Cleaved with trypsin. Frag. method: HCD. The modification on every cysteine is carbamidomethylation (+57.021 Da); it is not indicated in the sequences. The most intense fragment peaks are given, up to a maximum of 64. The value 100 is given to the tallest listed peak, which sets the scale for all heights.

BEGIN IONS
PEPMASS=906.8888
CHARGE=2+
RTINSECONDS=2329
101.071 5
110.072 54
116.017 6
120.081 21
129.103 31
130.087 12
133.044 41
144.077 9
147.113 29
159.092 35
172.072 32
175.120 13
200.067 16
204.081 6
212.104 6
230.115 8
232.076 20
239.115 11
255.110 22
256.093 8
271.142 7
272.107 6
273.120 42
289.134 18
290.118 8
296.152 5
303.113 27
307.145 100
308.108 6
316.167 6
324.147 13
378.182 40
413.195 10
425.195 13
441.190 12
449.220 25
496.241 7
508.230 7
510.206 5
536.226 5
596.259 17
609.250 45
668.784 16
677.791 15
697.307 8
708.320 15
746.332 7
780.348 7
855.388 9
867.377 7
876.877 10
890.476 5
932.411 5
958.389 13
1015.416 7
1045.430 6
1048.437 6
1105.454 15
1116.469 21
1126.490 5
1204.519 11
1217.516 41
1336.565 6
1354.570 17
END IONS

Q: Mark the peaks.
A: y1 = 147.113, y2 = 307.145, y3 = 378.182, y4 = 449.220, y5 = 609.250, y6 = 708.320, y7 = 855.388, y8 = 1015.416, y9 = 1116.469, y10 = 1217.516, y11 = 1354.570, y11++ = 677.791, b1 = 172.072, b2 = 273.120, b4 = 596.259, b5 = 697.307, b7 = 958.389, b8 = 1105.454, b9 = 1204.519, y1-H2O = 129.103, y1-NH3 = 130.087, y2-H2O = 289.134, y2-NH3 = 290.118, y11-H2O = 1336.565, y11-H2O++ = 668.784, b2-H2O = 255.110, b2-NH3 = 256.093, b3-H2O = 441.190, b6-H2O = 780.348, a1 = 144.077, CA-CO internal = 204.081, CA internal = 232.076, HT internal = 239.115, WH-CO internal = 296.152, CAA internal = 303.113, CF internal = 308.108, WH internal = 324.147, TWH internal = 425.195, TTCF internal = 510.206, Imm-Q = 101.071, Imm-H = 110.072, Imm-F = 120.081, Imm-C(cam) = 133.044, Imm-W = 159.092

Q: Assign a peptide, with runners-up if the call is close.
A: [Carbamyl]-QTWHTTCFVCAACK
ID confidence: 99%

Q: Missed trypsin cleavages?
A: None were missed.

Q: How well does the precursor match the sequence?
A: The expected m/z is 906.8844, making the error +4.9 ppm.